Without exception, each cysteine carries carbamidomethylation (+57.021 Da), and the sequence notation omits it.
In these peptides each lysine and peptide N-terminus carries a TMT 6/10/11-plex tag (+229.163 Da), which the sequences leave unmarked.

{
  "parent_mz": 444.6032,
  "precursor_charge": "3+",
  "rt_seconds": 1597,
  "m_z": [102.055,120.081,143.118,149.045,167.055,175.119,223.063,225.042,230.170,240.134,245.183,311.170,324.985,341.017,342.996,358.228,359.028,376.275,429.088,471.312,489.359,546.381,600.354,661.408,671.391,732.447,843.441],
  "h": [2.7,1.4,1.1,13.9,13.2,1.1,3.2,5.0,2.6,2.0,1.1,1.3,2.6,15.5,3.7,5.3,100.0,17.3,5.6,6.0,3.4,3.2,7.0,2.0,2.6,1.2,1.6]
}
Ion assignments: 376.275 y1; 489.359 y2; 245.183 y2^2+; 546.381 y3; 661.408 y4; 732.447 y5; 358.228 b1; 471.312 b2; 600.354 b3; 671.391 b4; 843.441 b6; 102.055 E immonium; 230.170 tag ion
Ranked matches: {"QLEAN(deam)GLK": "99%"}
PTMs: deamidation on N5
Error: +1.2 ppm
Intensity explained: 25%
Bond coverage: 7 of 7
Protein: Lon protease (lon, A0ABX6NC79)
Protein positions: 523-530
Protein's organism: Oceanidesulfovibrio marinus
Order not shown by the fragments: none

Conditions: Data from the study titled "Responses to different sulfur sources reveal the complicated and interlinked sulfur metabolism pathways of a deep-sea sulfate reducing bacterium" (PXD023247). The sample was obtained from Oceanidesulfovibrio marinus. Proteins were digested with trypsin. Tandem mass spectra were obtained on Q Exactive Plus by means of HCD fragmentation.